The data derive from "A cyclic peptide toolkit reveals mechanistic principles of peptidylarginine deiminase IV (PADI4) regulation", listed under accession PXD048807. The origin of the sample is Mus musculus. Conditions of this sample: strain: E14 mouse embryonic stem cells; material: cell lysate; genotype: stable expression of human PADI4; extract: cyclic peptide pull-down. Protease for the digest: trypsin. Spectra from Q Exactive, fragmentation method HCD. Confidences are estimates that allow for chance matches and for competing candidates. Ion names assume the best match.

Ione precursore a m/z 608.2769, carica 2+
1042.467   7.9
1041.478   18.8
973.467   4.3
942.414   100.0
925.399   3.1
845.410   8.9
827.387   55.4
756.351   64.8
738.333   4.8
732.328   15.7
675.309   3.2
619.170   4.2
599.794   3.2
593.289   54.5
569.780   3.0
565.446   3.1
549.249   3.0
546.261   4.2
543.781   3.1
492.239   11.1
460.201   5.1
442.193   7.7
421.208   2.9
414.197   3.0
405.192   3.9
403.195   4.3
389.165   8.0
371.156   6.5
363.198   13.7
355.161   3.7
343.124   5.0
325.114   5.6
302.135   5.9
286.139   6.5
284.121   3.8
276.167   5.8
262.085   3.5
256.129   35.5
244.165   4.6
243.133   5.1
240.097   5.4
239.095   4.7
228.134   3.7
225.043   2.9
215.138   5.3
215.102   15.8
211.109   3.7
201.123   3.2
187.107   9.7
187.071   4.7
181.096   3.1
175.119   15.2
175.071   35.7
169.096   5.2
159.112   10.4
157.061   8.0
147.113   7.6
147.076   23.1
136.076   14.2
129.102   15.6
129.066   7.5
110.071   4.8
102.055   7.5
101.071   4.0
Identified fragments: y8 942.414, y6 756.351, y7 827.387, y5 593.289, b2 175.071, b3-H2O 256.129, a2 147.076, y9 1041.478, VD internal 215.102, y1 175.119, imm. Y 136.076, y3 363.198, y4 492.239, SV-CO internal 159.112, SV internal 187.107, b4 389.165, b2-H2O 157.061, b5-H2O 442.193, imm. E 102.055, b4-H2O 371.156, VDA internal 286.139, SVD internal 302.135, y2 276.167, SV-H2O internal 169.096, b5 460.201, y6-H2O 738.333, DA internal 187.071, y7-H2O²⁺ 405.192, SVD-H2O internal 284.121, y7²⁺ 414.197
Candidate peptides:
1. SSVDAYTESTR [0.99]
Modifications: none; Chemical formula: C49H78N14O22; Calculated mass: 1214.5415 Da; Intensity explained: 77%; Bond coverage: 9 of 10; From protein: WD repeat-containing protein 76 (Wdr76, A6PWY4); Species: Mus musculus